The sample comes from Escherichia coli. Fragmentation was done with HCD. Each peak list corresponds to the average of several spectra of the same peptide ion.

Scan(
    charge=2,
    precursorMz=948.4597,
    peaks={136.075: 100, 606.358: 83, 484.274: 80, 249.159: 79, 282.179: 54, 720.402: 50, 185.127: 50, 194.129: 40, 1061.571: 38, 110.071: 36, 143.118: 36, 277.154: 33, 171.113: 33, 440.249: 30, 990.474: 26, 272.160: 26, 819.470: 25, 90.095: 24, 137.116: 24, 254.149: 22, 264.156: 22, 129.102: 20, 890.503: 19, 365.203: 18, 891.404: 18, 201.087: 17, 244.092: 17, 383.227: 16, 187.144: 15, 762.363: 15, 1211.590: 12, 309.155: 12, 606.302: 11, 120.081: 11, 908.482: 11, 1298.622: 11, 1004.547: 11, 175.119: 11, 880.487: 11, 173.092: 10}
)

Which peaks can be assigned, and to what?
185.127 [y1], 282.179 [y2], 606.358 [y5], 720.402 [y6], 819.470 [y7], 890.503 [y8], 1004.547 [y9], 1061.571 [y10], 277.154 [b2], 249.159 [a2], 143.118 [AV-CO internal], 171.113 [AV internal], 173.092 [AE-CO internal], 201.087 [AE internal], 244.092 [NE internal], 136.075 [immonium Y]

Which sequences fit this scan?
YIAEDNEGNAVNPNLPR[Label:13C(6)15N(4)] (0.99)

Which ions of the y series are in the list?
y1, y2, y5, y6, y7, y8, y9 and y10.

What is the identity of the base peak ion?
It is immonium Y at m/z 136.075: the immonium ion of tyrosine.